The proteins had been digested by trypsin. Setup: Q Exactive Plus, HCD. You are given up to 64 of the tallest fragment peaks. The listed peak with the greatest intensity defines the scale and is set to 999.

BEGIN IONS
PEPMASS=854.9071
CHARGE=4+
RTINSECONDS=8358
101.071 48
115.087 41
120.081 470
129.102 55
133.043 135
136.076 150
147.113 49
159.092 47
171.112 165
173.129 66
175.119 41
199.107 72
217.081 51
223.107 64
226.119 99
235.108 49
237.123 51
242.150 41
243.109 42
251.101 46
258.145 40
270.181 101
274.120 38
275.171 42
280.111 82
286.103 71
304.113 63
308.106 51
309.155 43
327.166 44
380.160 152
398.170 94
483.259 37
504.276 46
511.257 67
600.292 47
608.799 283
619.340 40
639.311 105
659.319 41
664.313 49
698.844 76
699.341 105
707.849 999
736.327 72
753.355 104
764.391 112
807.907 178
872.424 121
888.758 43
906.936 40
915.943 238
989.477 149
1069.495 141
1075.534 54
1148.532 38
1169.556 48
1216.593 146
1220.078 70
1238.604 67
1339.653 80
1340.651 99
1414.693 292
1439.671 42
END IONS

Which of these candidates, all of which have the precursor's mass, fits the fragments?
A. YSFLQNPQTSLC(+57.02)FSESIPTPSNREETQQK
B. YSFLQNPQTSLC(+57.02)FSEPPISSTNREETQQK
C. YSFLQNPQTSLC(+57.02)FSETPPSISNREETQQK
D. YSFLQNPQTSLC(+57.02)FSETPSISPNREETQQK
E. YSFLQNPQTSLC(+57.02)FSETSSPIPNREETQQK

Option: A; peptide: YSFLQNPQTSLC(+57.02)FSESIPTPSNREETQQK. Looking at matched b and y ions, we get 23 for A, 17 for B, 17 for C, 19 for D and 17 for E.

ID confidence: 0.99
What each peak is: y12++ = 707.849 | F immonium = 120.081 | y12 = 1414.693 | y10++ = 608.799 | y16++ = 915.943 | y14++ = 807.907 | int PT-CO = 171.112 | b3-H2O = 380.160 | Y immonium = 136.076 | y17++ = 989.477 | y10 = 1216.593 | y18++ = 1069.495 | C(cam) immonium = 133.043 | y15++ = 872.424 | y13++ = 764.391 | y12-NH3++ = 699.341 | b5 = 639.311 | b6 = 753.355 | int PQ = 226.119 | b3 = 398.170 | int C(+57.02)F-CO = 280.111 | y12-H2O++ = 698.844 | int PT = 199.107 | b6-NH3 = 736.327 | int SES-H2O = 286.103 | y21++ = 1220.078 | b4 = 511.257 | a2 = 223.107 | int SES = 304.113 | y1-H2O = 129.102 | int SE = 217.081 | int C(+57.02)F = 308.106 | y1 = 147.113 | int SF = 235.108 | y20++ = 1169.556 | Q immonium = 101.071 | y10-NH3++ = 600.292 | y4 = 504.276 | b2 = 251.101 | int PQT = 327.166 | y23+++ = 888.758 | int PQT-H2O = 309.155 | y2 = 275.171 | b12 = 1439.671 | int QN = 243.109 | int LQ = 242.150 | y11++ = 659.319 | y2-NH3 = 258.145 | y16-H2O++ = 906.936 | b10-H2O = 1148.532 | int LC(+57.02) = 274.120 | a4 = 483.259